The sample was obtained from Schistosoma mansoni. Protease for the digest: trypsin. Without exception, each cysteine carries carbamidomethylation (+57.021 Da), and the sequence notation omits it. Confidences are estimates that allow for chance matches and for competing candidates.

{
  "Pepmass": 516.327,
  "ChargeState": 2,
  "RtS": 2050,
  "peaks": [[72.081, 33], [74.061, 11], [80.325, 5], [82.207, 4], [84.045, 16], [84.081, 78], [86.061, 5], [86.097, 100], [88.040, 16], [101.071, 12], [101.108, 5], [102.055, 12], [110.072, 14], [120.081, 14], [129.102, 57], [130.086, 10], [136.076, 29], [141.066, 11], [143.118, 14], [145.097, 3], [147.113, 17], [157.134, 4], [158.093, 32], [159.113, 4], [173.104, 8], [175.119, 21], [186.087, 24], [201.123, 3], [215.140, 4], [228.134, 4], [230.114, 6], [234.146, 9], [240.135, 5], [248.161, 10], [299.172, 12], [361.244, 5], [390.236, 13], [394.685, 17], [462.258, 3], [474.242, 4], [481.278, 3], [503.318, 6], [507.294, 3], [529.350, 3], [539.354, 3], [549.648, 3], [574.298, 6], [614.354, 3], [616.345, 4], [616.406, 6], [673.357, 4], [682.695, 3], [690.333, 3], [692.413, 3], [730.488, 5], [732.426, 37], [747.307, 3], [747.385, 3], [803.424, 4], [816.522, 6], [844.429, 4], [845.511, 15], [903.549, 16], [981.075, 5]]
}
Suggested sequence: KSSIVGVLTK [99%]
Formula: C46H86N12O14
Calculated monoisotopic mass: 1030.6386 Da
Intensity explained: 44%
Bonds covered: 6 of 9
From protein: Putative peptide chain release factor (G4VBH6)
Position in protein: 44-53
Protein's organism: Schistosoma mansoni
Identified fragments: imm. V = 72.08, imm. T = 74.06, imm. K-NH3 = 84.08, imm. L/I = 86.10, a1+ = 101.11, y1-H2O+ = 129.10, y1-NH3+ = 130.09, y1+ = 147.11, y2+ = 248.16, y3+ = 361.24, y6+ = 616.41, y8+ = 816.52, y9+ = 903.55
Apparently also in the isolation window: NAITQIGVSK (2+, m/z 515.80): b2+ = 186.09, y2+ = 234.15, b3+ = 299.17, y4+ = 390.24, y5+ = 503.32, y7+ = 732.43, y8+ = 845.51